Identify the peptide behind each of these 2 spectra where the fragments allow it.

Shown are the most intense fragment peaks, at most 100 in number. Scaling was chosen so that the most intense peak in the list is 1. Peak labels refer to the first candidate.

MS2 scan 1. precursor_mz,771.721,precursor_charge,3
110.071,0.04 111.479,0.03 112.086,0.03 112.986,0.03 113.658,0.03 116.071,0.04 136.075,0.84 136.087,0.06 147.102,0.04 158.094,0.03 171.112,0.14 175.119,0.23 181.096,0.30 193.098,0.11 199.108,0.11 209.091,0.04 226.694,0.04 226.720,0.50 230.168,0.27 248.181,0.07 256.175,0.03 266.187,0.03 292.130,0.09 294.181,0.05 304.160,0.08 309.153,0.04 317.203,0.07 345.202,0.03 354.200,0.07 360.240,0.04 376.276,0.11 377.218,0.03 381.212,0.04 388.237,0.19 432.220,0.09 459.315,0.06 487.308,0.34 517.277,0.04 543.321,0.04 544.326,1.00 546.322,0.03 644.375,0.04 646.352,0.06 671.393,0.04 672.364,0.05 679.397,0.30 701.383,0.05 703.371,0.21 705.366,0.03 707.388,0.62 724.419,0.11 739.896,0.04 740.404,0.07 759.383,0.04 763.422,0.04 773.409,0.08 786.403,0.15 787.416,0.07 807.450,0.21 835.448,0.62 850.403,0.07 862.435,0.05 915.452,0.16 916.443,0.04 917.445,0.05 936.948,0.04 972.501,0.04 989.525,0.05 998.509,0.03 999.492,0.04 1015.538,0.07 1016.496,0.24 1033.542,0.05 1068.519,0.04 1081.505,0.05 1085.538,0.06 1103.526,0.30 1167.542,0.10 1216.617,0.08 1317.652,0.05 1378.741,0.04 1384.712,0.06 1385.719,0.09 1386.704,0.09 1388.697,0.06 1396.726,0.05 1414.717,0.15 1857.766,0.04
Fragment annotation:
| m/z | ion |
|---|---|
| 175.119 | y1 |
| 304.160 | y2 |
| 432.220 | y3 |
| 646.352 | y5 |
| 703.371 | y6 |
| 850.403 | y7 |
| 1167.542 | y10 |
| 317.203 | b1 |
| 388.237 | b2 |
| 487.308 | b3 |
| 544.326 | b4 |
| 707.388 | b5 |
| 835.448 | b6 |
| 1033.542 | b8 |
| 158.094 | y1-NH3 |
| 786.403 | y7-CH4SO |
| 915.452 | y8-CH4SO |
| 1016.496 | y9-CH4SO |
| 1103.526 | y10-CH4SO |
| 1317.652 | y12-CH4SO |
| 1414.717 | y13-CH4SO |
| 1015.538 | b8-H2O |
| 1216.617 | b10-NH3 |
| 360.240 | a2 |
| 459.315 | a3 |
| 679.397 | a5 |
| 807.450 | a6 |
| 171.112 | int. AV |
| 181.096 | int. PT-H2O |
| 199.108 | int. PT |
| 292.130 | int. YQ |
| 112.086 | R-NH3 immonium |
| 136.075 | Y immonium |
| 230.168 | intact tag |
| 787.416 | y7-CH4SO isotope |
| 916.443 | y8-CH4SO isotope |
| 917.445 | y8-CH4SO 2nd isotope |
Proposed peptide: (+229.16)-SAVGYQPTLSTEM(+15.99)GTLQER (very strong, 99%)
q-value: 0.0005
Organism: Arabidopsis thaliana
Measured neutral mass: 2312.141 Da
Specificity: one end was not made by the enzyme
Order taken from the database: P7-T8, S10-E12, T15-L16

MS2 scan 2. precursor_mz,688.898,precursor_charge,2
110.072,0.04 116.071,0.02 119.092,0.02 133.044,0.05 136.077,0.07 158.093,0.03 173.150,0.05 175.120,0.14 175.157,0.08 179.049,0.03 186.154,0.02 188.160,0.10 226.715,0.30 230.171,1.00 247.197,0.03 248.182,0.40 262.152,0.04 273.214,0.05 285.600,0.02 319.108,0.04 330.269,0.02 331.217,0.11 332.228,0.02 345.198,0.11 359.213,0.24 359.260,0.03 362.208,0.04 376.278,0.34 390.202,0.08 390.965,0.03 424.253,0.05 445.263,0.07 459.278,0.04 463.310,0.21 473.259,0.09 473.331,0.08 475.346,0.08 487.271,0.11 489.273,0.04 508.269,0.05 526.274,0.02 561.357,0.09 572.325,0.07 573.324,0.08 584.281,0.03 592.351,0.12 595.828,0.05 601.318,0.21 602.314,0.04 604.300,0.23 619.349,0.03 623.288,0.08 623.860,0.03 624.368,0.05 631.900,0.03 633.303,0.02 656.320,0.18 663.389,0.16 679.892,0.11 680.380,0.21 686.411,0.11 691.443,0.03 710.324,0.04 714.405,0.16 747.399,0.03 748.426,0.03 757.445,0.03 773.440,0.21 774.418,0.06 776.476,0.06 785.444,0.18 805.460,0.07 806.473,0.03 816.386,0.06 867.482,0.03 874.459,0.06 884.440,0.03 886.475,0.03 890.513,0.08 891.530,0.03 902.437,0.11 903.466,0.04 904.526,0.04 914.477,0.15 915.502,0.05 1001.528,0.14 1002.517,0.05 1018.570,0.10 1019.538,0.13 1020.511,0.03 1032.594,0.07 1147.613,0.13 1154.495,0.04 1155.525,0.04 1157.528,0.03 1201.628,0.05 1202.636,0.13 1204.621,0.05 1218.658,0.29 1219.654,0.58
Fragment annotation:
| m/z | ion |
|---|---|
| 376.278 | y1 |
| 463.310 | y2 |
| 592.351 | y3 |
| 663.389 | y4 |
| 776.476 | y5 |
| 890.513 | y6 |
| 1018.570 | y7 |
| 359.213 | b1 |
| 487.271 | b2 |
| 601.318 | b3 |
| 714.405 | b4 |
| 785.444 | b5 |
| 914.477 | b6 |
| 1001.528 | b7 |
| 584.281 | b3-NH3 |
| 331.217 | a1 |
| 459.278 | a2 |
| 573.324 | a3 |
| 686.411 | a4 |
| 757.445 | a5 |
| 886.475 | a6 |
| 679.892 | precursor-H2O^2+ |
| 680.380 | precursor-NH3^2+ |
| 230.171 | intact tag |
| 602.314 | b3 isotope |
| 891.530 | y6 isotope |
| 1002.517 | b7 isotope |
Proposed peptide: (+229.16)-EQNLAESK(+229.16) (weak, 50%) or (+229.16)-EQNIAESK(+229.16) (weak, 50%)
Measured neutral mass: 1375.781 Da

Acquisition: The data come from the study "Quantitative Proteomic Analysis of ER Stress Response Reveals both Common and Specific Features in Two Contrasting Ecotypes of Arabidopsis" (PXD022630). The material is from Arabidopsis thaliana. For digestion, trypsin was used. The measurements used Q Exactive as the mass spectrometer and HCD for fragmentation.